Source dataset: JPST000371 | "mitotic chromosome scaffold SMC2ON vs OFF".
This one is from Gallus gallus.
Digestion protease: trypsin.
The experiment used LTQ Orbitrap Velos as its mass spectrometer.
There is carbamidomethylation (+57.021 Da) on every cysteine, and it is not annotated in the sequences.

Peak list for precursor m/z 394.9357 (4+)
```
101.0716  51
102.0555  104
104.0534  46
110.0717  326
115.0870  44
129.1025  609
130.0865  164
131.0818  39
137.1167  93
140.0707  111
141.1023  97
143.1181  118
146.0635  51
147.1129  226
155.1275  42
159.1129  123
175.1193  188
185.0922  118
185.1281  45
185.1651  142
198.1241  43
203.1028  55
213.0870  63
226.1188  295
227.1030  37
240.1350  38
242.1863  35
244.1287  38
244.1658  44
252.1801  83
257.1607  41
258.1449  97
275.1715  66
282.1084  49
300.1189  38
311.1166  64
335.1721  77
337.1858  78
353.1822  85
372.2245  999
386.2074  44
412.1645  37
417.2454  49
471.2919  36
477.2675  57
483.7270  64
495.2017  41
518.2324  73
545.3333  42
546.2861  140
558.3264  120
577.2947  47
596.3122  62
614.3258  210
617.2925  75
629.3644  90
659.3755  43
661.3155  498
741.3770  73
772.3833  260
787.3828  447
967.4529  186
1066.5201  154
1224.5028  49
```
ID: DLSDETPCLGSGTPK
Confidence in the match: 40%
Competing matches: none of these (confidence 60%)
Interpreted peaks: 147.11 (y1) | 244.17 (y2) | 546.29 (y6) | 659.38 (y7) | 129.10 (y1-H2O) | 130.09 (y1-NH3) | 102.06 (Imm-E)